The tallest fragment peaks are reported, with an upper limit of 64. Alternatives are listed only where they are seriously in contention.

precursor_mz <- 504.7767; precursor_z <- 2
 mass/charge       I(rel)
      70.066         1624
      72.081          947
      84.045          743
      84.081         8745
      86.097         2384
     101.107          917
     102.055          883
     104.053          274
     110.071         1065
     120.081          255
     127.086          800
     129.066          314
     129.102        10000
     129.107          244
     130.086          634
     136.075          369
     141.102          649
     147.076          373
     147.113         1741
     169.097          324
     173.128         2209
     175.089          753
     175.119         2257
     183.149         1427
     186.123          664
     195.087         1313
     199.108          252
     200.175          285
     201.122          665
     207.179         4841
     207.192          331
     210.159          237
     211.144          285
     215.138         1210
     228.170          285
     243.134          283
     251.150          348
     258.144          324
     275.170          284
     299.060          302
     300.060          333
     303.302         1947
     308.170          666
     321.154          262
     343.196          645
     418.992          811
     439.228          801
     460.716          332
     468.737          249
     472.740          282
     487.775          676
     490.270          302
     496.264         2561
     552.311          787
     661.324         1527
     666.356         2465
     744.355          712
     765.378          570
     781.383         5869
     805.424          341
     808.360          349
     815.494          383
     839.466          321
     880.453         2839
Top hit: KVDNLTYR
Conf.: confident
Other possibilities: -
Chemical formula: C44H73N13O14
Calculated monoisotopic mass: 1007.5400 Da
Precursor error: -1.1 ppm
Bonds covered: 6 of 7
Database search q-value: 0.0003
From protein: Serine/arginine-rich splicing factor 2 (Srsf2, Q62093)
Position in protein: 17-24
Taxon: Mus musculus
Specificity: one end was not made by the enzyme
Residues whose order the peaks leave open: T6-Y7
Fragment assignments: 72.08 V immonium, 84.08 K-NH3 immonium, 86.10 L/I immonium, 101.11 a1, 136.08 Y immonium, 175.12 y1, 200.18 a2, 210.16 b2-H2O, 211.14 b2-NH3, 228.17 b2, 321.15 y2-NH3, 343.20 b3, 439.23 y3, 496.26 p-NH3²⁺, 552.31 y4, 666.36 y5, 781.38 y6, 880.45 y7

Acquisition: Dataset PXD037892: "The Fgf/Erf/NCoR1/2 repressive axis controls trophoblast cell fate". organism=Mus musculus. Sample conditions: strain: TSGFP trophoblast stem cell line; material: trophoblast stem cells; genotype: Tbl1x-3xFlag overexpression; treatment: PD0325901; dose: 3 µM; extract: anti-FLAG co-immunoprecipitation of nuclear extract, on-bead digest; method: Q Exactive HF. Enzymatic digestion was performed using trypsin. The fragmentation method was HCD.